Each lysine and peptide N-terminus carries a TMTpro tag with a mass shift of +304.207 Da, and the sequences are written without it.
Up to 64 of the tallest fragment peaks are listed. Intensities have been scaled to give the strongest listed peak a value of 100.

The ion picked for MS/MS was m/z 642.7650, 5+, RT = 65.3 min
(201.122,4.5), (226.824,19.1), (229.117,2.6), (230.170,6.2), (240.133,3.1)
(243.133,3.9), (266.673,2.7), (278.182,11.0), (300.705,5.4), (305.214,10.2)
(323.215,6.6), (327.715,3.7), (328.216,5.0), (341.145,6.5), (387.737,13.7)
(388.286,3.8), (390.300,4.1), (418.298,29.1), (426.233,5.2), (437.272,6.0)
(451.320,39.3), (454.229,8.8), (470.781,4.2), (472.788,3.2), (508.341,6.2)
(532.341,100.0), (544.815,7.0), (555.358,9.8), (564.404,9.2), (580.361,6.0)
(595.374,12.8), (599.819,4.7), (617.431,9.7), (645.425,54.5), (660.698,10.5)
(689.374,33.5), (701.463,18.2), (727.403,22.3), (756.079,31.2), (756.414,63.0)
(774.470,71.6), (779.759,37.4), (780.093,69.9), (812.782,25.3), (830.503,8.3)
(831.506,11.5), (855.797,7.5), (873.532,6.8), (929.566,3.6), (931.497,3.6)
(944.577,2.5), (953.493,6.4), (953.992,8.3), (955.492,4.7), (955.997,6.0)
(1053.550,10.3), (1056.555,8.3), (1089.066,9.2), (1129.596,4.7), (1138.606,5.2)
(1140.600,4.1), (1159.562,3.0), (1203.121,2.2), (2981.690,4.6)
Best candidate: LNIEVASISTENKDRDDHLK
Confidence: 99%
Theoretical neutral mass: 3208.7873 Da
Precursor error: +0.4 ppm
Intensity explained: 68%
Backbone bonds with an ion: 10 of 19
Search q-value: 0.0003
Source protein: YceI protein (yceI, Q6MP59)
Location: 72-91
Explained peaks:
201.122  internal-SI
229.117  internal-EV
243.133  internal-IE
305.214  whole tag
390.300  a1
418.298  b1
451.320  y1
532.341  b2
564.404  y2
617.431  a3
645.425  b3
689.374  y12+++
701.463  y3
756.079  y14+++
756.414  y14+++ iso1
774.470  b4
779.759  y15+++
780.093  y15+++ iso1
812.782  y16+++
855.797  y17+++
873.532  b5
931.497  y19+++
944.577  b6

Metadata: Sample source (organism): Bdellovibrio bacteriovorus HD100. The sample: strain: HD100 and K-12 MG1655; material: cell pellet; genotype: wild type; medium: Ca/HEPES buffer. Proteolysis was carried out with trypsin. Source instrument: Orbitrap Fusion Lumos.